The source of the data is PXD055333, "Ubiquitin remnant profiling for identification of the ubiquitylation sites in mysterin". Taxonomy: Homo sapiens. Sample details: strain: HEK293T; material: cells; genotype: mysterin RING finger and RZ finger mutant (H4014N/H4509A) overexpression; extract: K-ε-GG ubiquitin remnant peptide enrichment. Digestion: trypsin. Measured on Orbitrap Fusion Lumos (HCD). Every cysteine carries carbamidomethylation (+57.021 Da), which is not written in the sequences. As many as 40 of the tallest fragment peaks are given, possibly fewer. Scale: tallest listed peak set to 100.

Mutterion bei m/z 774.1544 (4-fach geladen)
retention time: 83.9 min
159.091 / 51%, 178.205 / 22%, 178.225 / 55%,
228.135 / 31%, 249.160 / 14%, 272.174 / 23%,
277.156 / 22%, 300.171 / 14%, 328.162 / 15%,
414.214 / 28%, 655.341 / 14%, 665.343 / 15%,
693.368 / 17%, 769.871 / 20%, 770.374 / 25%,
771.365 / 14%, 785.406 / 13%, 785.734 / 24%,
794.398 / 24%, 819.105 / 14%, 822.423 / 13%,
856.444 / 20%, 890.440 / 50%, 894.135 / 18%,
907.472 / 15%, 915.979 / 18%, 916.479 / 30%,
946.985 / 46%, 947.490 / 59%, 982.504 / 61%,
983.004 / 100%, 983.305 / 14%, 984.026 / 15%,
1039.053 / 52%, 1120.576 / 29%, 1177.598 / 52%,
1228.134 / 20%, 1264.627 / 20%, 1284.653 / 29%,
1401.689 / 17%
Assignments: y6 665.343 | y7 +E 794.398 | y8 +L 907.472 | y11 +YGH 1264.627 | y12 +H 1401.689 | y13(2+) +H 769.871 | y16(2+) +GAL 890.440 | y17(2+) +L 946.985 | y18(2+) +A 982.504 | y18(3+) 655.341 | y19(2+) +L 1039.053 | y20(2+) +Y 1120.576 | y21(2+) +N 1177.598 | y21(3+) 785.406 | y23(3+) +NV 856.444 | y24(3+) +L 894.135 | b3 +GAV 228.135 | b4 +W 414.214 | internal YL-CO 249.160 | internal WL-CO 272.174 | internal YL 277.156 | internal WL 300.171 | internal NVN 328.162 | W immonium 159.091 | y13(2+)+i 770.374 | y21(3+)+i 785.734 | y17(2+)+i 947.490 | y18(2+)+i 983.004
Putative peptide: GAVWLNVNYLALGALHHYGHLEGPHQAR (confidence 0.99)
Mods: none
Formula: C142H209N43O36
Intensity explained: 77%
Cleavages seen: 15 of 27
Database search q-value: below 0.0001
Protein's organism: Homo sapiens
Neutral mass: 3092.588 Da
Stretches of unproven order: G1-V3, N6-V7, G13-L15, Y18-H20, G23-R28